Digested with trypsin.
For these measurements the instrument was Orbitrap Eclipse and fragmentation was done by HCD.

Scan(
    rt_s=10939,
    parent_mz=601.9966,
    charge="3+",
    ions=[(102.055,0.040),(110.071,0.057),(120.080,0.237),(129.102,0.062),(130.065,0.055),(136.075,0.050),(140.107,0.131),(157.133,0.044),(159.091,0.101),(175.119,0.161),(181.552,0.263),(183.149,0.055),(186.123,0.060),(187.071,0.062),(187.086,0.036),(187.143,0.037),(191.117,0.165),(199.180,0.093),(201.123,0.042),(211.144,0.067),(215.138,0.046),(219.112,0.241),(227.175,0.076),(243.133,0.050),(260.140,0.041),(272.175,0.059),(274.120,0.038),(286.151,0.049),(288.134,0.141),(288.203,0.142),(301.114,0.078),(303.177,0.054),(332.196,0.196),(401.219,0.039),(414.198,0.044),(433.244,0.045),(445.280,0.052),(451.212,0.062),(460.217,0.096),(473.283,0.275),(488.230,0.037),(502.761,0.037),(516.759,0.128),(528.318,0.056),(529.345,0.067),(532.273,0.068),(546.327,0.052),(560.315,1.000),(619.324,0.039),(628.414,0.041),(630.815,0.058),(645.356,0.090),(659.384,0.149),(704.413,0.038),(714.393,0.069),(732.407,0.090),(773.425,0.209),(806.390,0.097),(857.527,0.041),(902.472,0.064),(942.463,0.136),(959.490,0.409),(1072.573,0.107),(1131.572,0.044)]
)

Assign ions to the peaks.
| m/z | ion |
|---|---|
| 102.055 | Imm-E |
| 120.080 | Imm-F |
| 159.091 | Imm-W |
| 175.119 | y_1 |
| 187.071 | internal GE |
| 187.143 | internal IT-CO |
| 191.117 | a_2 |
| 199.180 | internal LI-CO |
| 215.138 | internal IT |
| 219.112 | b_2 |
| 227.175 | internal LI |
| 260.140 | internal TW-CO |
| 286.151 | y_2-NH3 |
| 288.134 | internal TW |
| 301.114 | internal GEN |
| 303.177 | y_2 |
| 332.196 | b_3 |
| 401.219 | internal ITW |
| 414.198 | internal IGEN |
| 445.280 | b_4 |
| 473.283 | y_4 |
| 528.318 | b_5-H2O |
| 546.327 | b_5 |
| 560.315 | y_5 |
| 659.384 | y_6 |
| 704.413 | a_6 |
| 714.393 | b_6-H2O |
| 732.407 | b_6 |
| 773.425 | y_7 |
| 902.472 | y_8 |
| 942.463 | y_9-NH3 |
| 959.490 | y_9 |
| 1072.573 | y_10 |

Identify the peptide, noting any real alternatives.
- FALITWIGENVSGLQR [99%]

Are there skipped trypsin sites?
There are none.

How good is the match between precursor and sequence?
The theoretical value, m/z 601.9966, yields a relative error of 0.0 ppm.

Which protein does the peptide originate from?
Coactosin-like protein (COTL1, Q14019, Homo sapiens), residues 76 to 91.